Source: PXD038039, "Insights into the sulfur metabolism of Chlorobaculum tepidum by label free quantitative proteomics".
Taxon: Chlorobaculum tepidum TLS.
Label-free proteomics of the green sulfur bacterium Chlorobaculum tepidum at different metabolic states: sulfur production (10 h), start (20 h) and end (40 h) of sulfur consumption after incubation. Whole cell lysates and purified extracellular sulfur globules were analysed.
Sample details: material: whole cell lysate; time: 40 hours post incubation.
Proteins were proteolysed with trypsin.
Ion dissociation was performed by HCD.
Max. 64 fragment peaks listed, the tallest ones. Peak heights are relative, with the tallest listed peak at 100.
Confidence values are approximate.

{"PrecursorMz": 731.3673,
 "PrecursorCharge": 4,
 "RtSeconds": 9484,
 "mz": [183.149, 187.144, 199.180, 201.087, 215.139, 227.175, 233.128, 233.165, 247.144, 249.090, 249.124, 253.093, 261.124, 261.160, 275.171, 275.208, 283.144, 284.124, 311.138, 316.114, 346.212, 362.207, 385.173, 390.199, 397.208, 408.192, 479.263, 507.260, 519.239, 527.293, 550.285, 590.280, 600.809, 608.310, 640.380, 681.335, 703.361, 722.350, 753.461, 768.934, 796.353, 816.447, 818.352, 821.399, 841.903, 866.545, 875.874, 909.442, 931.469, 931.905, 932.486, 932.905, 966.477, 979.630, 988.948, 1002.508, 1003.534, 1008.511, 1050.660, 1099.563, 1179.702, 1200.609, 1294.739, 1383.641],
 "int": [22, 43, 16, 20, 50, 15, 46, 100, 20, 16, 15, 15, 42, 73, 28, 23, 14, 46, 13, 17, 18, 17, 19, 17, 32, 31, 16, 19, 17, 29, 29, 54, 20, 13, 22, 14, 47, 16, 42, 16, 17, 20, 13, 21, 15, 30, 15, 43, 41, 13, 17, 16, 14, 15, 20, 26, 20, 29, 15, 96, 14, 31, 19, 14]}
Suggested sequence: PYFVTNSETM[+15.9949]EAELDEALILIHDKK (confidence 0.99)
Modifications: oxidation on M10
Chemical formula: C130H204N30O44S
Explained intensity: 25%
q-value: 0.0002
Protein match: Chaperonin GroEL (groEL, Q8KF02)
Residues: 202-226
Neutral mass: 2921.440 Da
Cleavage: one end was not made by the enzyme
Residues whose order the peaks leave open: P1-Y2, S7-A12, E13-L14, H22-D23
Fragment ions: 233.13: a2, 261.12: b2, 275.21: y2, 316.11: int DEA, 408.19: b3, 479.26: a4, 507.26: b4, 527.29: y4, 608.31: b5, 640.38: y5, 722.35: b6, 753.46: y6, 768.93: y13 2+, 866.55: y7, 979.63: y8, 1050.66: y9, 1179.70: y10, 1294.74: y11